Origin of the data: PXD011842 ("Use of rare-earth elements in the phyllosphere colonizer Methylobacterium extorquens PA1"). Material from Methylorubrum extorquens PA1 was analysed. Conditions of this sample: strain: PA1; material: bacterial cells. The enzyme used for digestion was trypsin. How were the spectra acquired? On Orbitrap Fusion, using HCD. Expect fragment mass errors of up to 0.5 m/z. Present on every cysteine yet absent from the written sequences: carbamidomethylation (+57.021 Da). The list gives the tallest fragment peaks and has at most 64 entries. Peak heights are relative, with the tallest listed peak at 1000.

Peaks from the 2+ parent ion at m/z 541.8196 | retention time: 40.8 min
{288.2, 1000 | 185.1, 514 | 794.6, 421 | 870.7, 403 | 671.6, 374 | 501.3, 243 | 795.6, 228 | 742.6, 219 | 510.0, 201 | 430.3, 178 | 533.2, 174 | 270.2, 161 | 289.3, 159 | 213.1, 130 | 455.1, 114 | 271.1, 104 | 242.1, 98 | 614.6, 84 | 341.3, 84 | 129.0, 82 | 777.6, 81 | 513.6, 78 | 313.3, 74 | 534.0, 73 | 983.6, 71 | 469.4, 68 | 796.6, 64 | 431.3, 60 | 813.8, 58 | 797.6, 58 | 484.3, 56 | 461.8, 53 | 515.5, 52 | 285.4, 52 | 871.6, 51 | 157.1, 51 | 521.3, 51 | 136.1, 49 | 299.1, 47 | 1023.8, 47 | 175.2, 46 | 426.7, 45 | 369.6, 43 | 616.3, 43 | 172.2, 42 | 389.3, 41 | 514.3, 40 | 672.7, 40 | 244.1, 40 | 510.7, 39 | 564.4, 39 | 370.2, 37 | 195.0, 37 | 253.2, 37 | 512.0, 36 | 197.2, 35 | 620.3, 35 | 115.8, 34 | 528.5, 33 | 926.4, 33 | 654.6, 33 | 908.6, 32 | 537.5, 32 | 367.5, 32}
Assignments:
| m/z | ion |
|---|---|
| 175.2 | y_1 +R |
| 430.3 | y_4 +PAS |
| 501.3 | y_5 +A |
| 614.6 | y_6 +L |
| 671.6 | y_7 +G |
| 742.6 | y_8 +A |
| 870.7 | y_10 +GA |
| 983.6 | y_11 +I |
| 213.1 | b_2 +VI |
| 270.2 | b_3 +G |
| 341.3 | b_4 +A |
| 469.4 | b_6 +AG |
| 908.6 | b_11 |
| 244.1 | y_2-H2O |
| 484.3 | y_5-NH3 |
| 564.4 | b_7-H2O |
| 185.1 | a_2 |
| 242.1 | a_3 |
| 313.3 | a_4 |
| 533.2 | parent-H2O 2+ |
| 431.3 | y_4 M+1 |
| 672.7 | y_7 M+1 |
| 871.6 | y_10 M+1 |
Candidate: VIGAAGLAPASR (confidence 0.99)
Mods: none | Explained intensity: 46% | Backbone bonds with an ion: 9 of 11 | Order taken from the database: P9-S11